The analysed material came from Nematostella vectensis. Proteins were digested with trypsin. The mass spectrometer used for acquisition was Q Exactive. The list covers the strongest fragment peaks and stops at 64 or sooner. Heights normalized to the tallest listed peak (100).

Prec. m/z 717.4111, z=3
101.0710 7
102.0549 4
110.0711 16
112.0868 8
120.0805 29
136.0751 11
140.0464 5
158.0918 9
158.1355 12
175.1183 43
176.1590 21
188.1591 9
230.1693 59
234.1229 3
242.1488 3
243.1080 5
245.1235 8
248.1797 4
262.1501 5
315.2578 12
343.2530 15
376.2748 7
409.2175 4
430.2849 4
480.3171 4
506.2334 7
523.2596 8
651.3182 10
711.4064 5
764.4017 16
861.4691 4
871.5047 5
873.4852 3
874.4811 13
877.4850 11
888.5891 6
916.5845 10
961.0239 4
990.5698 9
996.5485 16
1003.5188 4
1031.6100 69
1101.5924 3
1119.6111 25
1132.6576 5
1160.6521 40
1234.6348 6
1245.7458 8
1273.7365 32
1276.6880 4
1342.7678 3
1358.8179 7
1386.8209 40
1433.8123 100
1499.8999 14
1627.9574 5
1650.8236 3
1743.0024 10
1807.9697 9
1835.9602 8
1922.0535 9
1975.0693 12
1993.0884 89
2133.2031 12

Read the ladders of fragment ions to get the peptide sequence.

Precursor m/z 717.4111, charge 3+, neutral mass 2149.211 Da.

Reading from the C-terminal end, the y series starts at water plus a proton (19.018):
y1 175.1183: +156.1005 = R
y2 262.1501: +87.0318 = S
y3 409.2175: +147.0674 = F
y4 523.2596: +114.0421 = N
y5 651.3182: +128.0586 = Q
y6 764.4017: +113.0835 = L/I
y7 877.4850: +113.0833 = L/I
y8 990.5698: +113.0848 = L/I
y9 1119.6111: +129.0413 = E
y10 1234.6348: +115.0237 = D
y(n) 1807.9697: +573.3349 = a gap, left open
Remaining mass between the last y ion and MH+: 342.25 = L/I with the terminal +229.16

b series (read from the N-terminus; start 1.007, a proton):
b1 343.2530: +342.2457 = L/I with the terminal +229.16
b2 430.2849: +87.0319 = S
b4 916.5845: +486.2996 = tentatively E + K(+229.16), order unknown
b5 1031.6100: +115.0255 = D
b6 1160.6521: +129.0421 = E
b7 1273.7365: +113.0844 = L/I
b8 1386.8209: +113.0844 = L/I
b9 1499.8999: +113.0790 = L/I
b10 1627.9574: +128.0575 = Q

These singly charged ions give only part of the sequence: [TMT6plex]-LS(486.2996 Da)DELLLQNFSR. L stands for leucine or isoleucine, which have the same mass.

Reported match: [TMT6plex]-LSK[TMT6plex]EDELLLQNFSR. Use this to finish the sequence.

- K[TMT6plex]E: calculated 486.300, observed 486.2996
The whole peptide comes to 2149.215 Da, against 2149.211 measured.

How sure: near certain, 99%
Interpreted peaks: [(101.07, "imm Q"), (102.05, "imm E"), (112.09, "imm R-NH3"), (120.08, "imm F"), (158.09, "y1-NH3+"), (175.12, "y1+"), (230.17, "intact tag"), (242.15, "internal-LQ"), (243.11, "internal-QN"), (245.12, "y2-NH3+"), (262.15, "y2+"), (315.26, "a1+"), (343.25, "b1+"), (409.22, "y3+"), (430.28, "b2+"), (506.23, "y4-NH3+"), (523.26, "y4+"), (651.32, "y5+"), (711.41, "p-H2O+++"), (764.40, "y6+"), (871.50, "b11++"), (877.49, "y7+"), (888.59, "a4+"), (916.58, "b4+"), (990.57, "y8+"), (1031.61, "b5+"), (1101.59, "y9-H2O+"), (1119.61, "y9+"), (1132.66, "a6+"), (1160.65, "b6+"), (1234.63, "y10+"), (1245.75, "a7+"), (1273.74, "b7+"), (1358.82, "a8+"), (1386.82, "b8+"), (1499.90, "b9+"), (1627.96, "b10+"), (1807.97, "y13+")]